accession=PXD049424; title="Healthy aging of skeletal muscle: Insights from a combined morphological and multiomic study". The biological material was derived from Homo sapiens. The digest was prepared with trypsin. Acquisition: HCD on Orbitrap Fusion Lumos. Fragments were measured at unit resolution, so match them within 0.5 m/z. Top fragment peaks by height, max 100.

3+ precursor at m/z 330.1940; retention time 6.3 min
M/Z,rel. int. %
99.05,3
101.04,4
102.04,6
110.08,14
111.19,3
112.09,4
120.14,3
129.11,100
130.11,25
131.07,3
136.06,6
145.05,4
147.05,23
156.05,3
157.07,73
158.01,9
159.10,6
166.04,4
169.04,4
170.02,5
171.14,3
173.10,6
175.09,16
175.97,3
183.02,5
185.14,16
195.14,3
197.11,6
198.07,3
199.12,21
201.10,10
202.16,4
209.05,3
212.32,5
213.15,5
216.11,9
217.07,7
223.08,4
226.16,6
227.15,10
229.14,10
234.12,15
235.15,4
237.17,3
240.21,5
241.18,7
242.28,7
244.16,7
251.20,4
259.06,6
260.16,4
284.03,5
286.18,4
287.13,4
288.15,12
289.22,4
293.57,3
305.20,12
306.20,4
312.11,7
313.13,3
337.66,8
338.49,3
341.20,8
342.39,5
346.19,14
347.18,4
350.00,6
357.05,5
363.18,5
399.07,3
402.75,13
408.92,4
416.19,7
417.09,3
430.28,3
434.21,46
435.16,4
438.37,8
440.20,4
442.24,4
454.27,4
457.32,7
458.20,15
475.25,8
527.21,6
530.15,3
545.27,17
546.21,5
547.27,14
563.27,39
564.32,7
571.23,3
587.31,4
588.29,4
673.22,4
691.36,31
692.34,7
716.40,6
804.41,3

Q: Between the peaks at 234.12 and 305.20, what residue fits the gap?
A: The spacing comes out at 71.08. That corresponds to alanine (A), residue mass 71.04.

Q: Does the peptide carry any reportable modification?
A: No, none.

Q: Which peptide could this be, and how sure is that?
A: {"LALKEEASK": 0.99}

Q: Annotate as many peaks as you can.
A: y1-H2O at 129.11, y1 at 147.05, a2 at 157.07, b2 at 185.14, y2-H2O at 216.11, y2 at 234.12, y3-NH3 at 288.15, y3 at 305.20, y6-NH3++ or y6-H2O++ at 337.66, y6++ at 346.19, y7++ at 402.75, y4 at 434.21, y4 isotope at 435.16, y8++ at 438.37, y5-H2O at 545.27, y5 at 563.27, y5 isotope at 564.32, y6 at 691.36, y6 isotope at 692.34, y7 at 804.41

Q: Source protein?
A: Titin (TTN, Q8WZ42), residues 33920 to 33928.

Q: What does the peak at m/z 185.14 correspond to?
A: m/z 185.14 = b2; the first 2 residues (LA), charge 1+.